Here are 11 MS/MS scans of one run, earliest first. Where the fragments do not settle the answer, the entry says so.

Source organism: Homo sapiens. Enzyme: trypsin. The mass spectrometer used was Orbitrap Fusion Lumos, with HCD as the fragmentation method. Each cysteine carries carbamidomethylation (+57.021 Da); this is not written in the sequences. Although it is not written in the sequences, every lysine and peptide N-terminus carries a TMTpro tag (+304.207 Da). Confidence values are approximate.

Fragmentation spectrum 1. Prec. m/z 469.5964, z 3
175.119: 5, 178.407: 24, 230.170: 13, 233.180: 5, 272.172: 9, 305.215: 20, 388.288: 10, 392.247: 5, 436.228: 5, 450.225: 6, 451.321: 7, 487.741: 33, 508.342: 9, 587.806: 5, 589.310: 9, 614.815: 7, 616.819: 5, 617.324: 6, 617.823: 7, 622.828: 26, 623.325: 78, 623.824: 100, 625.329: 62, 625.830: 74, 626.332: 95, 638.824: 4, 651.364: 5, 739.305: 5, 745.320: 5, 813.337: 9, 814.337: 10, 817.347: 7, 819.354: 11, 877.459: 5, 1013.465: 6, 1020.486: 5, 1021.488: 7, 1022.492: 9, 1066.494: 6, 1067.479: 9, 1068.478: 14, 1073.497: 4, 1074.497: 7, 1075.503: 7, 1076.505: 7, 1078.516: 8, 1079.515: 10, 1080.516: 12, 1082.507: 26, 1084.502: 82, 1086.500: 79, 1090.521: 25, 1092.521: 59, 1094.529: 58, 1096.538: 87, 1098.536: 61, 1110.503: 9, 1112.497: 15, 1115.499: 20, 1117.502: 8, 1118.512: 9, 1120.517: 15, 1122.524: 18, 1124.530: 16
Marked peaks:
y1 451.321
y2 508.342
b1 392.247
b4 651.364
whole tag 305.215
Proposed peptides:
1. SATSPEGK with a sodium ion in place of a proton (+21.982 Da) (unlocalised) (very weak, 35%)
Measured neutral mass: 1405.767 Da

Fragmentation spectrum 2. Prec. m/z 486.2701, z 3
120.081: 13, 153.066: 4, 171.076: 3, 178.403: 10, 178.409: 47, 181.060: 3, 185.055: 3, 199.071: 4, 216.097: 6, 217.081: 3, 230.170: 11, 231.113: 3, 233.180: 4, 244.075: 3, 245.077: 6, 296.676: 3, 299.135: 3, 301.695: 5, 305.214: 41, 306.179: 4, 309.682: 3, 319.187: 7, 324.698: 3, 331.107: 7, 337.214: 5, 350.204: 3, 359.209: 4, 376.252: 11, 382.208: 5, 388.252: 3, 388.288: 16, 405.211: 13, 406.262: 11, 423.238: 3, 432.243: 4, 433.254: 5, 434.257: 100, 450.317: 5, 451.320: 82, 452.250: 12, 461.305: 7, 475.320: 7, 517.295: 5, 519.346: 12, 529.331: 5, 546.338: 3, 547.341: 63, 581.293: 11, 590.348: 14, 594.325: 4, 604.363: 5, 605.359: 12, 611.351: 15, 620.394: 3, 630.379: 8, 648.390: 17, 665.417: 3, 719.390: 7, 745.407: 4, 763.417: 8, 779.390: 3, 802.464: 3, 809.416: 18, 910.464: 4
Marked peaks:
y1 451.320
y2 611.351
y2(2+) 306.179
y4 809.416
y4(2+) 405.211
y5 910.464
b1 434.257
b2 547.341
b3 648.390
b4 763.417
y2-17 594.325
b2-18 529.331
b3-18 630.379
b4-18 745.407
a1 406.262
a2 519.346
a3 620.394
internal-DT(-h2o)-28 171.076
internal-DT(-h2o)-18 181.060
internal-DT(-h2o) 199.071
internal-TD 217.081
internal-T(-h2o)C 244.075
whole tag 305.214
Proposed peptides:
1. ELTDT(-h2o)CK (strong, 90%)
Modifications: dehydration on T5
Monoisotopic mass: 1455.7889 Da
Backbone bonds with an ion: 6 of 6
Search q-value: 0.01
Taxon: Homo sapiens
Measured neutral mass: 1455.788 Da
Order not shown by the fragments: none

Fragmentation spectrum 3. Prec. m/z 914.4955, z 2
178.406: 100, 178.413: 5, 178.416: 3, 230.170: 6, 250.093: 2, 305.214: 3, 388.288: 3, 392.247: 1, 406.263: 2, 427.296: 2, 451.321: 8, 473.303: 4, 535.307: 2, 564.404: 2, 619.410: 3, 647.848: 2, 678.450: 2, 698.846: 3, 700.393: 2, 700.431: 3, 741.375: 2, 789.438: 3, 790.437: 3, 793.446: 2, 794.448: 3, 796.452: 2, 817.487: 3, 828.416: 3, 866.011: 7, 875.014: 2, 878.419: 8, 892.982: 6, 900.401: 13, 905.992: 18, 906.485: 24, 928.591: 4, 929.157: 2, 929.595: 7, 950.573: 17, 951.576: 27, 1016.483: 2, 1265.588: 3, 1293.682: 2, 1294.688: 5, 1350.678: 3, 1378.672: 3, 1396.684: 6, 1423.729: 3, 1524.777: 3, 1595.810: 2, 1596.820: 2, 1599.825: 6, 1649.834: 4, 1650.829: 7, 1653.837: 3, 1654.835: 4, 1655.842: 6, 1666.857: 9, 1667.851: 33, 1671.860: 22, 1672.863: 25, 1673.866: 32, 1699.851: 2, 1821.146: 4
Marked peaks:
y1 451.321
y2 564.404
y3 678.450
y5 928.591
y8 1293.682
b1 406.263
b2 535.307
b5 900.401
whole tag 305.214
Proposed peptides:
1. TENNDHINLK + a sodium ion in place of a proton (+21.982 Da) (site open) (weak, 40%)
Measured neutral mass: 1826.976 Da

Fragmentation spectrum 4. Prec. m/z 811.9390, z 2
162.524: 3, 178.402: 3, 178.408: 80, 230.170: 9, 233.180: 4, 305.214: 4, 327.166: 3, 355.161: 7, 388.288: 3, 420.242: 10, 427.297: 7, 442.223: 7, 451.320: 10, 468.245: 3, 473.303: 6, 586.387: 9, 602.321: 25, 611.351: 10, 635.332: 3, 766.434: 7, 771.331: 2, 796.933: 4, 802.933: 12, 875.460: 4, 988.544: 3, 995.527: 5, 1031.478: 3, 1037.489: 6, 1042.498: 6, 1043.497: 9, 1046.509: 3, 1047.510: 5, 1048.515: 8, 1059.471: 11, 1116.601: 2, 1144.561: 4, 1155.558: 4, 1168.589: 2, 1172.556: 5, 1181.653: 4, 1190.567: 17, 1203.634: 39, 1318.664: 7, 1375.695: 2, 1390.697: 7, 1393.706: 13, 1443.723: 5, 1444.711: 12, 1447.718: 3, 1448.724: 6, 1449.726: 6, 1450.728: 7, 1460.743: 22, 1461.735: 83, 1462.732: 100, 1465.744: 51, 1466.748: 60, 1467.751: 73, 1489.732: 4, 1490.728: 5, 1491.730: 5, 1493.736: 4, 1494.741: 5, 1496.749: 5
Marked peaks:
y1 451.320
y4 875.460
y5 988.544
y6 1116.601
y7 1203.634
y7(2+) 602.321
b1 420.242
b3 635.332
b6 1059.471
b7 1172.556
a6 1031.478
a7 1144.561
precursor-18(2+) 802.933
whole tag 305.214
Proposed peptides:
1. DSQICELK plus a sodium ion in place of a proton (+21.982 Da), site not determined (weak, 40%)
Measured neutral mass: 1621.863 Da

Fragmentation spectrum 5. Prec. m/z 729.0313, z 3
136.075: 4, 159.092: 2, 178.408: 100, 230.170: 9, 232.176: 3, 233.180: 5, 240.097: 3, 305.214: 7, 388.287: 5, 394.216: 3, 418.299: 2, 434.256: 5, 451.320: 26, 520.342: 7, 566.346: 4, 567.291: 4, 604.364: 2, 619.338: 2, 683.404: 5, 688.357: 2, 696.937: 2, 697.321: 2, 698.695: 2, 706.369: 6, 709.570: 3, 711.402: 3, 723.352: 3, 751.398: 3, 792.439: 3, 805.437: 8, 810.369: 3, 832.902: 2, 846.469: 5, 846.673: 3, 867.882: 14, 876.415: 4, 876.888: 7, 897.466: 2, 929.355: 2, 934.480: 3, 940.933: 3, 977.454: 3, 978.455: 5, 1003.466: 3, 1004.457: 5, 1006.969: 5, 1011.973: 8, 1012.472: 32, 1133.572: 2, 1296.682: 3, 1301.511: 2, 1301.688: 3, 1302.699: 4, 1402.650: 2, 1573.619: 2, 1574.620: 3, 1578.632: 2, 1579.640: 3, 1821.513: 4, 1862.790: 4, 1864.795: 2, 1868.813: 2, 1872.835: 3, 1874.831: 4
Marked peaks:
y1 451.320
y2 566.346
y9 1402.650
y11(2+) 832.902
y12(2+) 876.415
b1 434.256
b5 897.466
precursor-17(3+) 723.352
imm(Y) 136.075
whole tag 305.214
Proposed peptides:
1. ESYVNLCSNPEDK, carrying a sodium ion in place of a proton (+21.982 Da) at an undetermined site (weak, 40%)
Measured neutral mass: 2184.072 Da

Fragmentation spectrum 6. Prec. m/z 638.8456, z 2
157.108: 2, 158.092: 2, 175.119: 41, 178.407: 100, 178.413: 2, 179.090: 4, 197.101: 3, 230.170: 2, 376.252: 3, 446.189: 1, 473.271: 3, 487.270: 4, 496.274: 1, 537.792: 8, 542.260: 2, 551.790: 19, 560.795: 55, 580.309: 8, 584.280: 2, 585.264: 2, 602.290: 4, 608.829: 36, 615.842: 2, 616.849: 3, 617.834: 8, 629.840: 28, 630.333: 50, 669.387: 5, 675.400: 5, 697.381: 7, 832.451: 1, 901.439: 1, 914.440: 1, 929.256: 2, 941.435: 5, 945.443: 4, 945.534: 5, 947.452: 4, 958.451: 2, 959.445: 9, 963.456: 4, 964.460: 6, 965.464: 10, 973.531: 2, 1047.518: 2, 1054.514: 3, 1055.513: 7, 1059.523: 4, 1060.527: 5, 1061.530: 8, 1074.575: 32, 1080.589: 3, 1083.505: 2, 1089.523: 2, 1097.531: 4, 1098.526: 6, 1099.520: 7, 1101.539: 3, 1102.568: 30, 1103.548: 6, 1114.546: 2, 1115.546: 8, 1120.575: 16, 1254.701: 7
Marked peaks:
y1 175.119
y4 580.309
y7 901.439
b1 376.252
b4 697.381
b6 973.531
b7 1102.568
y1-18 157.108
y1-17 158.092
a4 669.387
a6 945.534
a7 1074.575
precursor-18(2+) 629.840
precursor-17(2+) 630.333
Proposed peptides:
1. ALGEYLER with a sodium ion in place of a proton (+21.982 Da) (unlocalised) (strong, 90%)
Taxon: Homo sapiens
Measured neutral mass: 1275.677 Da

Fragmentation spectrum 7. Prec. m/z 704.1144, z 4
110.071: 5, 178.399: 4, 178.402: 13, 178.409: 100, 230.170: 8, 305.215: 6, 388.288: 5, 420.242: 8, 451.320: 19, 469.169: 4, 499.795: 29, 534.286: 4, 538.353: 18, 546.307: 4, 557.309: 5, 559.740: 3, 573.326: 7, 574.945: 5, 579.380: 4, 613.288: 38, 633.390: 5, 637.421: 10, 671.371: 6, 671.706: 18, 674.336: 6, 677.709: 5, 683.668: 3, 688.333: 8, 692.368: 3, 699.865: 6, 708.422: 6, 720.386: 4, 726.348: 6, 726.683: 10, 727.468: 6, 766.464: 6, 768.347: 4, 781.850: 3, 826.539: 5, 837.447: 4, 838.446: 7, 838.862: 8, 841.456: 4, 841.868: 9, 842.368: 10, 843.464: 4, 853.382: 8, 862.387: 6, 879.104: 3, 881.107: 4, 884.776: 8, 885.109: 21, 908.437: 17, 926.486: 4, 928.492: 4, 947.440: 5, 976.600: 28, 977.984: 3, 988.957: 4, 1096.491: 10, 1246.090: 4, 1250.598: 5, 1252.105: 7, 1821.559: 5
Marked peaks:
y1 451.320
y2 538.353
y3 637.421
y6(2+) 499.795
y7(2+) 557.309
y10(3+) 573.326
b1 420.242
b2 534.286
b7 1096.491
b11(2+) 908.437
a3 692.368
precursor-17(4+) 699.865
internal-DGKD 720.386
whole tag 305.215
Proposed peptides:
1. DNWSSSDGKDDPIEVSK + a sodium ion in place of a proton (+21.982 Da) (site open) (strong, 90%)
Taxon: Homo sapiens
Measured neutral mass: 2812.428 Da

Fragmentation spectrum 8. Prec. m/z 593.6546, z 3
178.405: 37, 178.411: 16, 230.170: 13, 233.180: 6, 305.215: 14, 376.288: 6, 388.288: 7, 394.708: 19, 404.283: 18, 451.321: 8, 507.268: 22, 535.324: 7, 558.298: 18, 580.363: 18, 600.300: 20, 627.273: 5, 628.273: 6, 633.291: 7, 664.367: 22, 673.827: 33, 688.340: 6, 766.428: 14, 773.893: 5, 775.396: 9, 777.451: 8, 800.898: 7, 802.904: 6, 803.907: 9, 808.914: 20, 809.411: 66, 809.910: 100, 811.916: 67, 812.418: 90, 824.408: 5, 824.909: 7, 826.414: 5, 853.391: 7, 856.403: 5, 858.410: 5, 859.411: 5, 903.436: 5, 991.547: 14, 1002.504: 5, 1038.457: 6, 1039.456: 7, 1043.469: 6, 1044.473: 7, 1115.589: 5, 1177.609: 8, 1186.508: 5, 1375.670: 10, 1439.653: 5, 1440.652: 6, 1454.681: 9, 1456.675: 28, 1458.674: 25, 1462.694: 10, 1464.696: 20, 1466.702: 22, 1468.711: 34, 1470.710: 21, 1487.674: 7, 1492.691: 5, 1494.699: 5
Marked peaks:
y1 451.321
y2 580.363
y4 766.428
y5 903.436
y6 1002.504
y7 1115.589
y7(2+) 558.298
y9 1375.670
y9(2+) 688.340
b1 404.283
b2 535.324
b3 664.367
b4 777.451
a1 376.288
whole tag 305.215
Proposed peptides:
1. VMEIVDADEK + a sodium ion in place of a proton (+21.982 Da) (site open) (weak, 40%)
Measured neutral mass: 1777.942 Da

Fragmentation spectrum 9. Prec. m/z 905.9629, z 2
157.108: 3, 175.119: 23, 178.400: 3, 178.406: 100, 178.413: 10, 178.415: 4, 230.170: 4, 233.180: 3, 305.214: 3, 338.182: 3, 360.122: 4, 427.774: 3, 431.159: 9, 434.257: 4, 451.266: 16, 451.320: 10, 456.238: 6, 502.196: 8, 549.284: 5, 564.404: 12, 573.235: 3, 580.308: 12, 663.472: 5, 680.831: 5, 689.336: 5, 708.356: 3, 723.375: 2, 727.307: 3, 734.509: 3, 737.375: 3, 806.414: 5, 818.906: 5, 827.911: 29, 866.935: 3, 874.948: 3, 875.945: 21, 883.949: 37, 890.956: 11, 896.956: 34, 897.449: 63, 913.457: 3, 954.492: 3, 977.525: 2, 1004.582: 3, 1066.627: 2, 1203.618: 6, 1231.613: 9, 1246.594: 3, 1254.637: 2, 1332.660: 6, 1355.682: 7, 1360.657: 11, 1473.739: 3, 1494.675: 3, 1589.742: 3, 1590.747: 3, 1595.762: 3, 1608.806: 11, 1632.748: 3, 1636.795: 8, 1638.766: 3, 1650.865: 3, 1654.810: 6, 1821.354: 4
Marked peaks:
y1 175.119
y2 338.182
y3 451.266
y4 580.308
y10 1254.637
y11 1355.682
b1 456.238
b8 1231.613
b9 1360.657
b10 1473.739
b11 1636.795
y1-18 157.108
a8 1203.618
a9 1332.660
a11 1608.806
precursor-18(2+) 896.956
precursor-17(2+) 897.449
whole tag 305.214
Proposed peptides:
1. ETFLTSPEELYR, carrying a sodium ion in place of a proton (+21.982 Da) at an undetermined site (strong, 90%)
Taxon: Homo sapiens
Measured neutral mass: 1809.911 Da

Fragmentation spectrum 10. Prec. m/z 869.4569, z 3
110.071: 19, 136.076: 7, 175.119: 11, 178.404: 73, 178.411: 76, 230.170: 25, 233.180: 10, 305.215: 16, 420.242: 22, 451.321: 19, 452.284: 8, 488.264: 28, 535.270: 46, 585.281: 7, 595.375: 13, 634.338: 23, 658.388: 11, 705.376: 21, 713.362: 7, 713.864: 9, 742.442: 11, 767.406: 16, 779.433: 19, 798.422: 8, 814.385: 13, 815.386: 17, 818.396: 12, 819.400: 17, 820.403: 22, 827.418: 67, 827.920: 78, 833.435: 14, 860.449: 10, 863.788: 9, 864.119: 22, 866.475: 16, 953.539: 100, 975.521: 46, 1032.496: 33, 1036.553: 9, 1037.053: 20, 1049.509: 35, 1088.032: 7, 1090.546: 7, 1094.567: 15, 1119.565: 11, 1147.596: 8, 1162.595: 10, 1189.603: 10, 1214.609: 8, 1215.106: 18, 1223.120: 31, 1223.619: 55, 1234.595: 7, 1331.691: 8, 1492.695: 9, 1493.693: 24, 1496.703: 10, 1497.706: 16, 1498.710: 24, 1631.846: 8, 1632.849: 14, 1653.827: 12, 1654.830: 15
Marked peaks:
y1 451.321
y3 595.375
y4 742.442
y6 953.539
y7 1090.546
y9 1331.691
y11(2+) 779.433
y16(2+) 1036.553
b1 420.242
b2 535.270
b3 634.338
b4 705.376
b5 833.435
b7 1049.509
b8 1162.595
b12 1653.827
precursor-17(3+) 863.788
whole tag 305.215
precursor-17(3+)+i 864.119
y16(2+)+i 1037.053
b12+i 1654.830
Proposed peptides:
1. DDVAQTDLLQIDPNFGSK with a sodium ion in place of a proton (+21.982 Da) (unlocalised) (strong, 90%)
Taxon: Homo sapiens
Measured neutral mass: 2605.349 Da

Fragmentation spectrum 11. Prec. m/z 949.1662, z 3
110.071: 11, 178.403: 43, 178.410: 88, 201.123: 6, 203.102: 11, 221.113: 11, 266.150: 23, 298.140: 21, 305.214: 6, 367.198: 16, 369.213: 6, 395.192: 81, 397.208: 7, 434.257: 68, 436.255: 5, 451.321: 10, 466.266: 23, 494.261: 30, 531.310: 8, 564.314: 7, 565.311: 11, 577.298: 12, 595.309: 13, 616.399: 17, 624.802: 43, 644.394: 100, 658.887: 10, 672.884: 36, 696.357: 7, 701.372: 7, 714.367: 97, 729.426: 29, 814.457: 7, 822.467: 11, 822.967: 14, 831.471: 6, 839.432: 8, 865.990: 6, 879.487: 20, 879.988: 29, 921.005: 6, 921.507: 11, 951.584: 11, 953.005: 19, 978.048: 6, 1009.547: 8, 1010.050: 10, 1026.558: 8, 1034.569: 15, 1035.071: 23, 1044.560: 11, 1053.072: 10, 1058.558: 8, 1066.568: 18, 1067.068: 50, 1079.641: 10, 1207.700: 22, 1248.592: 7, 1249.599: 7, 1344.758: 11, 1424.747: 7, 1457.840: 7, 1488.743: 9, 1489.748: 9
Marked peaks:
y2 221.113
y7 714.367
b1 434.257
b2 531.310
b3 644.394
b6 951.584
b7 1079.641
b8 1207.700
b9 1344.758
b9(2+) 672.884
b10 1457.840
b10(2+) 729.426
b11(2+) 822.467
b12(2+) 879.487
b13(2+) 953.005
b14(2+) 1009.547
b15(2+) 1066.568
y2-18 203.102
y7-18 696.357
a3 616.399
internal-VT 201.123
internal-PPA 266.150
internal-PAE 298.140
internal-PPAE 395.192
internal-PAEV 397.208
internal-PPIQ 436.255
internal-PPAEV 494.261
internal-PPIQQ 564.314
internal-PPAEVT 595.309
internal-PPIQQH 701.372
imm(H) 110.071
whole tag 305.214
b11(2+)+i 822.967
b12(2+)+i 879.988
b14(2+)+i 1010.050
Proposed peptides:
1. EPLPPIQQHIWNM(ox)LNPPAEVTT (very strong, 99%)
Modifications: oxidation on M13
Monoisotopic mass: 2844.4805 Da
Backbone bonds with an ion: 14 of 21
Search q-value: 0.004
Taxon: Homo sapiens
Measured neutral mass: 2844.477 Da
Order not shown by the fragments: P4-I6, P16-V20